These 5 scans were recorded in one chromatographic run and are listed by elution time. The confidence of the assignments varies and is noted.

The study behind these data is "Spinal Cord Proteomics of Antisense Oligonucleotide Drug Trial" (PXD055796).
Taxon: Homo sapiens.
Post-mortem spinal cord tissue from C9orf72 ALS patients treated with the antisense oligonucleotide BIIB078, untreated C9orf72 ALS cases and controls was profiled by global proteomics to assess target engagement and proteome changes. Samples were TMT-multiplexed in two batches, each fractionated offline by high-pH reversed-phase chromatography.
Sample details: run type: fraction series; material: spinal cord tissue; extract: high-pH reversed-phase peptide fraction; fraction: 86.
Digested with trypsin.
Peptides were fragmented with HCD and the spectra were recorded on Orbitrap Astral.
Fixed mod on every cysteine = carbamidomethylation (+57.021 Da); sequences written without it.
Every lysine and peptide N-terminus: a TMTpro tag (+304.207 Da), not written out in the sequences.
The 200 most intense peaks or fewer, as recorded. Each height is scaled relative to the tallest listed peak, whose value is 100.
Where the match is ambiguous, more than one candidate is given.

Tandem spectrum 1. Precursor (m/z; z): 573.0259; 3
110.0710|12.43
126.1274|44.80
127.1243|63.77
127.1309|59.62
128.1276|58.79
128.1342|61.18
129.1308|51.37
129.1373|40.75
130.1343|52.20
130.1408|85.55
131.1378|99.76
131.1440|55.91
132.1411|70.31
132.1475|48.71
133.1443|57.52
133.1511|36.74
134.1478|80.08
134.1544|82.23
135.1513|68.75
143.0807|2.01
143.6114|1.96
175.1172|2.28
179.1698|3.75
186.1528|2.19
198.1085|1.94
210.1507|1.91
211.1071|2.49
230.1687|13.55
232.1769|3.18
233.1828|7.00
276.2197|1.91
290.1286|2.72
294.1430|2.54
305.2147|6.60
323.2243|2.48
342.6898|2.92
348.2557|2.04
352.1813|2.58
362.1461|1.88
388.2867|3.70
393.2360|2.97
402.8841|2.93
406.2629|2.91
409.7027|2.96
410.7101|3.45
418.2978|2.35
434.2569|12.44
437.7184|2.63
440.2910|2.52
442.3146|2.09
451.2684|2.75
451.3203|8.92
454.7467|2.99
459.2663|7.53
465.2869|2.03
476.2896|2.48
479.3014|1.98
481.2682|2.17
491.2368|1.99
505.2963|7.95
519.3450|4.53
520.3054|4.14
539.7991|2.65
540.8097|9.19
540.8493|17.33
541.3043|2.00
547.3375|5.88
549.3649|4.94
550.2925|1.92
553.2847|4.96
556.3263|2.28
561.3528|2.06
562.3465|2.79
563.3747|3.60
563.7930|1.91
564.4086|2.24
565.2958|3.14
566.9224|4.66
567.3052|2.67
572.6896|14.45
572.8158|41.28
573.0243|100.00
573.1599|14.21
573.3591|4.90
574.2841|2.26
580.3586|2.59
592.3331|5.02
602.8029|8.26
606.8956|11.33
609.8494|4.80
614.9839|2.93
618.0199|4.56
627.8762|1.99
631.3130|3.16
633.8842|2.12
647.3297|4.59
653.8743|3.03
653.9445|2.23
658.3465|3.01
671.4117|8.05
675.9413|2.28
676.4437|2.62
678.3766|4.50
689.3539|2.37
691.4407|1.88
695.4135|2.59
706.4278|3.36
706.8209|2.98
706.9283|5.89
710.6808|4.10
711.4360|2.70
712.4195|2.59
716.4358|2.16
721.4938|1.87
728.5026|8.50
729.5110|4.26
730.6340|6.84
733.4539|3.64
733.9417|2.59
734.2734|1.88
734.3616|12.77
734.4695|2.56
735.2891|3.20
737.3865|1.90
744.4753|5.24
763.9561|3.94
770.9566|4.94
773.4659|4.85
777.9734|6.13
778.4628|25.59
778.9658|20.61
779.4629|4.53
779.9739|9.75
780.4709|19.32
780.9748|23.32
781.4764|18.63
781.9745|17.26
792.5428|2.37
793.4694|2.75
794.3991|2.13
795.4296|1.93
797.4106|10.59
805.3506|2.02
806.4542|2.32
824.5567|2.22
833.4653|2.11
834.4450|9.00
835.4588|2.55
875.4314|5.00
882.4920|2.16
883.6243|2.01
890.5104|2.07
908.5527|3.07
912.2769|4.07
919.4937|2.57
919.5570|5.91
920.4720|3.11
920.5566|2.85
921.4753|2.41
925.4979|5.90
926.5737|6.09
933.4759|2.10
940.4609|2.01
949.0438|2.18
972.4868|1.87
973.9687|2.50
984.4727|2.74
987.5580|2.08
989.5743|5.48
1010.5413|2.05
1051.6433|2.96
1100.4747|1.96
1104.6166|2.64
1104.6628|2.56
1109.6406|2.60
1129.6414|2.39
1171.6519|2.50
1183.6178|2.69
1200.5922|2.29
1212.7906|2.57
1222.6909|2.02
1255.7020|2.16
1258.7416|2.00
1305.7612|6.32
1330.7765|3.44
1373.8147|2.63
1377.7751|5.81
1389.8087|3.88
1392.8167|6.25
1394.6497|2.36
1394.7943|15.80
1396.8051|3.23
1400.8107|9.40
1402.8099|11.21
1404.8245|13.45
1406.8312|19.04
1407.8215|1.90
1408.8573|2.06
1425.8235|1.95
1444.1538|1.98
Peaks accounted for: y1 451.3203 | y2 580.3586 | y4 780.4709 | y5 1212.7906 | y5++ 606.8956 | y6++ 671.4117 | b2 505.2963 | b6++ 633.8842 | y2-H2O 562.3465 | a1 348.2557 | precursor+++ 573.0243 | tag ion 305.2147 | reporter ion 126.1274 | reporter ion 127.1243 | reporter ion 127.1309 | reporter ion 128.1276 | reporter ion 128.1342 | reporter ion 129.1308 | reporter ion 129.1373 | reporter ion 130.1343 | reporter ion 130.1408 | reporter ion 131.1378 | reporter ion 131.1440 | reporter ion 132.1411 | reporter ion 132.1475 | reporter ion 133.1443 | reporter ion 133.1511 | reporter ion 134.1478 | reporter ion 134.1544 | reporter ion 135.1513 | precursor+++ isotope 573.3591 | y4 isotope 781.4764
Putative peptide: AEKVTEK (0.30); else AEKSLEK (0.25); else another sequence or form (0.45)

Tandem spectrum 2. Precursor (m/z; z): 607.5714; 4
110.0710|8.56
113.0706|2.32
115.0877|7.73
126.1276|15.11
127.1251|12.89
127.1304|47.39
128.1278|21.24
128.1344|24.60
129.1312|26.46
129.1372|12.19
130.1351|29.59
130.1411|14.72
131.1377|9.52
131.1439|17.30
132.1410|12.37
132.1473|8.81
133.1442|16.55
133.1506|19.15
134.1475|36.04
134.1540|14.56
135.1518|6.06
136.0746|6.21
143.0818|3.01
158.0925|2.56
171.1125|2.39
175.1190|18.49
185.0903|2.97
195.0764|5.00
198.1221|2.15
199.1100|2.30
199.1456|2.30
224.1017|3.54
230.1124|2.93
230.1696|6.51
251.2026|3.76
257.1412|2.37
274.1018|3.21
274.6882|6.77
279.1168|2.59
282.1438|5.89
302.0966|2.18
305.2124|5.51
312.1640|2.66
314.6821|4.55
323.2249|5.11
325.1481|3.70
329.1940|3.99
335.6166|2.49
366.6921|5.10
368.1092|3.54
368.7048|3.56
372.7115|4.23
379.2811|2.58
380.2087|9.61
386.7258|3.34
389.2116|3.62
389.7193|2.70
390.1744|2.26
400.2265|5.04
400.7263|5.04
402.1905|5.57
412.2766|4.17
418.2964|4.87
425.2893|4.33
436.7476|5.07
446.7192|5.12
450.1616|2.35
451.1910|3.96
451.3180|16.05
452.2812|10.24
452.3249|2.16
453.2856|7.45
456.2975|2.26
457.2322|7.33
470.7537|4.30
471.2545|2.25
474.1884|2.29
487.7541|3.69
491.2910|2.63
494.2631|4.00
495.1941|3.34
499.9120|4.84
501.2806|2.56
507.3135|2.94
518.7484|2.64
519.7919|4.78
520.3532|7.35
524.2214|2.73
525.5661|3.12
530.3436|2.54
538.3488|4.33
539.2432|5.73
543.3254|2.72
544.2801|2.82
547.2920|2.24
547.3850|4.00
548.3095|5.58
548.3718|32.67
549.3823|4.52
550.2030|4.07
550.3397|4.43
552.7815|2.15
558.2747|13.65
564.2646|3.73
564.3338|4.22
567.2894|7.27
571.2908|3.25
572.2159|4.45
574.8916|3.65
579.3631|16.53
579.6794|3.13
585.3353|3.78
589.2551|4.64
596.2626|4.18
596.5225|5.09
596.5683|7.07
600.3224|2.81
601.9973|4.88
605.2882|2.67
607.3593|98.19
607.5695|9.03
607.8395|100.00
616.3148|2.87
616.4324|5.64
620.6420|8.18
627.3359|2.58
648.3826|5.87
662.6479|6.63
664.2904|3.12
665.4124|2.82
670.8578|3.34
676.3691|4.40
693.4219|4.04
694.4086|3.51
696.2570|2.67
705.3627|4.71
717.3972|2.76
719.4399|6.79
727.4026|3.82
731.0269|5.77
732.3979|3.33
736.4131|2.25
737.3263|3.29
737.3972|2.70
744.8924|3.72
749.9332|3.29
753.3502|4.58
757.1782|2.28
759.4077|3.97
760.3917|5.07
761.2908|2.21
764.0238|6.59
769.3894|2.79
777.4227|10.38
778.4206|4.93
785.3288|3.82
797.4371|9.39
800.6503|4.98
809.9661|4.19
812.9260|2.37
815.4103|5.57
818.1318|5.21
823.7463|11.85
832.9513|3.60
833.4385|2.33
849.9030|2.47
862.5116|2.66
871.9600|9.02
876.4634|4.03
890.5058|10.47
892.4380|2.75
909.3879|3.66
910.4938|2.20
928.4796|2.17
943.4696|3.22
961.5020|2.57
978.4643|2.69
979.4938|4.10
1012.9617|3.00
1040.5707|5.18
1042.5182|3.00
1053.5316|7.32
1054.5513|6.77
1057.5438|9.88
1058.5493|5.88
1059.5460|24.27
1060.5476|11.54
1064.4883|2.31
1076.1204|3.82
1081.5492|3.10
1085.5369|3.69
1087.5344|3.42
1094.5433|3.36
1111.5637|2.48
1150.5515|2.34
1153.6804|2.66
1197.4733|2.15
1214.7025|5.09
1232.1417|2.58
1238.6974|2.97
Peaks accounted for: y1 451.3180 | y2 548.3718 | y2++ 274.6882 | y4 719.4399 | y12++ 769.3894 | y14++ 876.4634 | b1 491.2910 | b2 548.3095 | b3 676.3691 | b4 777.4227 | b5 890.5058 | y8-H2O++ 567.2894 | b4-H2O 759.4077 | b4-NH3 760.3917 | a3 648.3826 | a5 862.5116 | precursor++++ 607.5695 | tag ion 305.2124 | reporter ion 126.1276 | reporter ion 127.1251 | reporter ion 127.1304 | reporter ion 128.1278 | reporter ion 128.1344 | reporter ion 129.1312 | reporter ion 129.1372 | reporter ion 130.1351 | reporter ion 130.1411 | reporter ion 131.1377 | reporter ion 131.1439 | reporter ion 132.1410 | reporter ion 132.1473 | reporter ion 133.1442 | reporter ion 133.1506 | reporter ion 134.1475 | reporter ion 134.1540 | reporter ion 135.1518 | y1 isotope 452.3249 | b4 isotope 778.4206
Putative peptide: WGQTLPTTSSTDEGNPK (0.90)

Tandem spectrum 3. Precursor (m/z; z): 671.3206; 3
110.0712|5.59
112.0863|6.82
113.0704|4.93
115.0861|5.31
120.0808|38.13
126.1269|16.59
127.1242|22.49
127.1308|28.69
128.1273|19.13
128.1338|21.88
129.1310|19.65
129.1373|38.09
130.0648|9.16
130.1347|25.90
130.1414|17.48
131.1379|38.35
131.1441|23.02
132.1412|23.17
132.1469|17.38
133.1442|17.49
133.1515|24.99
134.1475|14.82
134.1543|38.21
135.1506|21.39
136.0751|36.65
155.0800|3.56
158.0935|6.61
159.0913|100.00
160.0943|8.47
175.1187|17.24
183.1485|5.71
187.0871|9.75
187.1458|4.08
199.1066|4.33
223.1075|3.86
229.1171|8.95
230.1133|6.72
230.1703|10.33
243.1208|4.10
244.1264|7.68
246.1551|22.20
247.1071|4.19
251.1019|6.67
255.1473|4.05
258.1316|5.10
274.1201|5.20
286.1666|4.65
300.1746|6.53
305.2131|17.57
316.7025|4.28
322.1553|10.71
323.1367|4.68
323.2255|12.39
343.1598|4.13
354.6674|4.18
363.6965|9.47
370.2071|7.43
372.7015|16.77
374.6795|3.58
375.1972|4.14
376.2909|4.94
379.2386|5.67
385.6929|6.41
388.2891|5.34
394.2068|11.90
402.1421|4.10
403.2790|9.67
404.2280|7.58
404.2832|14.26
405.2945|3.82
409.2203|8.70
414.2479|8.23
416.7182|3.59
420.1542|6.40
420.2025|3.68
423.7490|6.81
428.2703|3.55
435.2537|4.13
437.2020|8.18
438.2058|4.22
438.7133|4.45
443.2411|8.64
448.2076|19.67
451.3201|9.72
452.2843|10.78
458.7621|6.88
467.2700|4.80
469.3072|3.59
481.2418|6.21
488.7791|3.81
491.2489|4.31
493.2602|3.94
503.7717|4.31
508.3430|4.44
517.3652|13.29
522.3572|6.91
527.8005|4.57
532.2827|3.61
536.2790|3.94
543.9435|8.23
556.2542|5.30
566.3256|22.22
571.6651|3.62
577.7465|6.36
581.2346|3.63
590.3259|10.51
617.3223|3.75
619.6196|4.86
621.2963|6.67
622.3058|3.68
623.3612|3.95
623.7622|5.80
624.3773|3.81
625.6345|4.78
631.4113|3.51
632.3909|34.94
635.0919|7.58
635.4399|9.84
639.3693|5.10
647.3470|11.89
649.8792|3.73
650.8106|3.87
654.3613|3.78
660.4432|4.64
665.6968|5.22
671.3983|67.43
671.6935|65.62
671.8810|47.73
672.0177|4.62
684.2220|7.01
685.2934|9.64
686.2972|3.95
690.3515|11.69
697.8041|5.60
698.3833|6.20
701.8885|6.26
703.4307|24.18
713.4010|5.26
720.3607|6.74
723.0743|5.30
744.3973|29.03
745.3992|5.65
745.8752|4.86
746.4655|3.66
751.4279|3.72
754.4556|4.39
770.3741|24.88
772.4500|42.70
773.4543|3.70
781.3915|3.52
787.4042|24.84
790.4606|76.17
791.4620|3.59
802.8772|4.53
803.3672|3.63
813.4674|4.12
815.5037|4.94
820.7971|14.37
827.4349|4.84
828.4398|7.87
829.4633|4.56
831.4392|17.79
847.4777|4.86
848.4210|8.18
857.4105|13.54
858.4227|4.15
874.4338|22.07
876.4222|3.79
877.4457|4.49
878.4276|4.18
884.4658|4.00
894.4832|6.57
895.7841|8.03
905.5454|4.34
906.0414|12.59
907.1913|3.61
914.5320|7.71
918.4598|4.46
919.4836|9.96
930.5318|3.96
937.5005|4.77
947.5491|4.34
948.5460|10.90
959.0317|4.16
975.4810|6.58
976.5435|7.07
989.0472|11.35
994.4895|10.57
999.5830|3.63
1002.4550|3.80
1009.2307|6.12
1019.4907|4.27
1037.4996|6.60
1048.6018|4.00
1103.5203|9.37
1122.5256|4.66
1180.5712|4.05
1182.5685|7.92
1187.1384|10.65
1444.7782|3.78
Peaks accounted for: y1 175.1187 | y3 409.2203 | y4 556.2542 | y5 685.2934 | b1 452.2843 | b2 566.3256 | b3 713.4010 | b4 827.4349 | b5 884.4658 | y1-NH3 158.0935 | y5-CH4SO 621.2963 | y7-CH4SO 848.4210 | y7-NH3++ 448.2076 | immonium R-NH3 112.0863 | immonium F 120.0808 | tag ion 305.2131 | reporter ion 126.1269 | reporter ion 127.1242 | reporter ion 127.1308 | reporter ion 128.1273 | reporter ion 128.1338 | reporter ion 129.1310 | reporter ion 129.1373 | reporter ion 130.1347 | reporter ion 130.1414 | reporter ion 131.1379 | reporter ion 131.1441 | reporter ion 132.1412 | reporter ion 132.1469 | reporter ion 133.1442 | reporter ion 133.1515 | reporter ion 134.1475 | reporter ion 134.1543 | reporter ion 135.1506 | y5 isotope 686.2972
Putative peptide: FNFNGDTQVEM[+15.9949]SFR (0.90)

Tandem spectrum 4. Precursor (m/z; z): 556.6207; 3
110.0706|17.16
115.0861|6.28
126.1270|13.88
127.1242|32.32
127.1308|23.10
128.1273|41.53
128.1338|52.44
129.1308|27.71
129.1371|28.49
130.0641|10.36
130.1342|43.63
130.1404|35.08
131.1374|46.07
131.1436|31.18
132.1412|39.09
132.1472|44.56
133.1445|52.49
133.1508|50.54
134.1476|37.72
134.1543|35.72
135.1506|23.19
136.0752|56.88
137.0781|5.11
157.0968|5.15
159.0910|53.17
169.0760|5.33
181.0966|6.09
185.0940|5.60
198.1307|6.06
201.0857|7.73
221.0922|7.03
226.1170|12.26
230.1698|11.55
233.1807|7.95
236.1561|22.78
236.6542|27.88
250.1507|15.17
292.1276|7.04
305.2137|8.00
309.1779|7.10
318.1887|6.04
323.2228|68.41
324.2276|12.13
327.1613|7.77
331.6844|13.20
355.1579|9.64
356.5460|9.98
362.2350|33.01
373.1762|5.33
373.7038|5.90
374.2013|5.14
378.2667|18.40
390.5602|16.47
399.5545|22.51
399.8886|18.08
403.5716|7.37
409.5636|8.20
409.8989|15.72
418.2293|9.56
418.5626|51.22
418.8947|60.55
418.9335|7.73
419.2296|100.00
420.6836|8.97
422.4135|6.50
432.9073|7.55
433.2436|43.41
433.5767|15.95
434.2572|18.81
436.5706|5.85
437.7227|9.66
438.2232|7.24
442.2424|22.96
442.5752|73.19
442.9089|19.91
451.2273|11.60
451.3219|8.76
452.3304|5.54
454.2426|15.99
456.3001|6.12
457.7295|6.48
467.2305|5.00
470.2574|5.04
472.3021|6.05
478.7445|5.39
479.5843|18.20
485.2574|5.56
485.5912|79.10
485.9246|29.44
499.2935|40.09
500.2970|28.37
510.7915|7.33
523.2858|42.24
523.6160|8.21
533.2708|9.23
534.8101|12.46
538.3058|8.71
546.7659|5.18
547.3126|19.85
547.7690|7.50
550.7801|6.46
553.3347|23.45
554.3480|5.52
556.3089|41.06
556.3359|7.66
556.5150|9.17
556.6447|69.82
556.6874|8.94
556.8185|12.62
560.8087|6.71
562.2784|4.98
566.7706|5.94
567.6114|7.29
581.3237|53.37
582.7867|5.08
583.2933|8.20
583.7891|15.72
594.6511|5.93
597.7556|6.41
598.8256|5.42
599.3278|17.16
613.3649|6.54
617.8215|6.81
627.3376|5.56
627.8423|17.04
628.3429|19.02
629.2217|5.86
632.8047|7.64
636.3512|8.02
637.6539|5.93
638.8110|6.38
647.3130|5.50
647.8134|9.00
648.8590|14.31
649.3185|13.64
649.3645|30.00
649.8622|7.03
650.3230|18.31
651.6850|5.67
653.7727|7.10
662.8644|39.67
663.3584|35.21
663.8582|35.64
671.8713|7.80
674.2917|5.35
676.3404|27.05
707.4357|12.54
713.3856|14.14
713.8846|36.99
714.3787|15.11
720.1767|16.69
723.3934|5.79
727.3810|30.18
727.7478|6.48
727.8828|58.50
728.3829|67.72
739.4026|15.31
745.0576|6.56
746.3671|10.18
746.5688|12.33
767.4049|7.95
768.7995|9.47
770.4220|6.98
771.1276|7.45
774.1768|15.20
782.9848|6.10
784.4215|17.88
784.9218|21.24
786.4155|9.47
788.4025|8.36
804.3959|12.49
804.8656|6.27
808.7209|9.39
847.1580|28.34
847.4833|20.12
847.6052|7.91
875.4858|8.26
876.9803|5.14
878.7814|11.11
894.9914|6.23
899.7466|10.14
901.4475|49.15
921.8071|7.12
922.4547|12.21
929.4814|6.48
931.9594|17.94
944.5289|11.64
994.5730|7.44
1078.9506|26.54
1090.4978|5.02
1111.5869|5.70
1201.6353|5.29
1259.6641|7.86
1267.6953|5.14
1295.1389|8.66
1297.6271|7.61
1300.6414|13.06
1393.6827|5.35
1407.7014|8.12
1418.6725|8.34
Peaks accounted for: y5 676.3404 | y6 804.3959 | y7 901.4475 | y7++ 451.2273 | b1 434.2572 | b2 581.3237 | b3 767.4049 | a2 553.3347 | a3 739.4026 | immonium W 159.0910 | tag ion 305.2137 | reporter ion 126.1270 | reporter ion 127.1242 | reporter ion 127.1308 | reporter ion 128.1273 | reporter ion 128.1338 | reporter ion 129.1308 | reporter ion 129.1371 | reporter ion 130.1342 | reporter ion 130.1404 | reporter ion 131.1374 | reporter ion 131.1436 | reporter ion 132.1412 | reporter ion 132.1472 | reporter ion 133.1445 | reporter ion 133.1508 | reporter ion 134.1476 | reporter ion 134.1543 | reporter ion 135.1506
Putative peptide: EFWPQEVWSR (0.90)

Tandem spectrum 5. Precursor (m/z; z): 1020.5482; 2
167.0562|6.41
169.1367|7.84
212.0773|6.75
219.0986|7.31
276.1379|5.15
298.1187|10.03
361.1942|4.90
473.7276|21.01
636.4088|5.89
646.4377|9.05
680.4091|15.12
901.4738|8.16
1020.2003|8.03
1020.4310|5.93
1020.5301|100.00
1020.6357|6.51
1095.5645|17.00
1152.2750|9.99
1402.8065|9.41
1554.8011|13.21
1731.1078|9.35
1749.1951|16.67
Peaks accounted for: no ion series assigned
Putative peptide: no peptide assigned